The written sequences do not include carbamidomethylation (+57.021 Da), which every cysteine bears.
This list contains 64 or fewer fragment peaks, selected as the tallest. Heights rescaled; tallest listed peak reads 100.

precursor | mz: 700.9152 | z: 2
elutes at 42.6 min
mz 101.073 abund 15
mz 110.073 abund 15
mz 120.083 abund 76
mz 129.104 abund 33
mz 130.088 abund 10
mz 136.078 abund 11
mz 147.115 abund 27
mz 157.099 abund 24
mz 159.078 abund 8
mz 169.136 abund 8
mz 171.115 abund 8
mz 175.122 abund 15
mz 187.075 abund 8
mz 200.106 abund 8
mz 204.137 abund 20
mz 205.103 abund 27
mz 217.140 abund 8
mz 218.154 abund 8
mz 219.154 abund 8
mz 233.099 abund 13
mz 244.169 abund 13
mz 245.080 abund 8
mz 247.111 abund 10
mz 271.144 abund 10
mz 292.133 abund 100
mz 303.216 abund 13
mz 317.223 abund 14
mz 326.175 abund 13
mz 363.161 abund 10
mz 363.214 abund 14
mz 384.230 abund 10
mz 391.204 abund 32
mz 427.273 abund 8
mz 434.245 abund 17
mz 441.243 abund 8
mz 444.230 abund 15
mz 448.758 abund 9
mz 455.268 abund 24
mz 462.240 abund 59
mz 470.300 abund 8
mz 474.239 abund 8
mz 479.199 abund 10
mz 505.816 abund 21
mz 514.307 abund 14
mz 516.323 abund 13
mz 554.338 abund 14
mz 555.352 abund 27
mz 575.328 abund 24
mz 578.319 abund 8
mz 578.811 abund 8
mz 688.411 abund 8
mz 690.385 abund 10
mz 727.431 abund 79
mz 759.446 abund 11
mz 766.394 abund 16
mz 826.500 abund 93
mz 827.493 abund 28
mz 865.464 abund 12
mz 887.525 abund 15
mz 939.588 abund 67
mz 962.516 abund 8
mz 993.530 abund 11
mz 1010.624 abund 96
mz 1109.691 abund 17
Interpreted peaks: 147.115 = y1+, 204.137 = y2+, 514.307 = y5+, 727.431 = y7+, 826.500 = y8+, 939.588 = y9+, 470.300 = y9++, 1010.624 = y10+, 505.816 = y10++, 1109.691 = y11+, 555.352 = y11++, 292.133 = b3+, 391.204 = b4+, 462.240 = b5+, 575.328 = b6+, 887.525 = b9+, 129.104 = y1-H2O+, 130.088 = y1-NH3+, 444.230 = b5-H2O+, 434.245 = a5+, 157.099 = int(VG), 171.115 = int(VA), 271.144 = int(NVG), 120.083 = immonium F
Ranked matches:
1. SGFVAIVGRPNVGK (near certain)
Chemical formula: C63H105N19O17
Calculated monoisotopic mass: 1399.7936 Da
Mass error: +15.9 ppm
Matched intensity: 66%
Bonds covered: 8 of 13
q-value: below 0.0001
Order taken from the database: S1-F3, G8-R9, P10-V12

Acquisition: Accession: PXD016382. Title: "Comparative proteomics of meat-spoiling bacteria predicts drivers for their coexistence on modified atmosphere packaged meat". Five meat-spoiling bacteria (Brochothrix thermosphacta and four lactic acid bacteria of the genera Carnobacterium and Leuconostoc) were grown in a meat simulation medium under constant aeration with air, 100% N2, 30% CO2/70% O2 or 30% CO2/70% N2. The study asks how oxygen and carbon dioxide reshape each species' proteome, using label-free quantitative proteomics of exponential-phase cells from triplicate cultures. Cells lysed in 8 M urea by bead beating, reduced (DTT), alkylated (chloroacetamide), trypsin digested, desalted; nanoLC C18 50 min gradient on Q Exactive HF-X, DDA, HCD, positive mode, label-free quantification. Sample conditions: material: bacterial cells; medium: meat simulation medium; time: exponential growth phase. Digestion protease: trypsin. MS2 spectra: HCD, acquired on Q Exactive HF-X.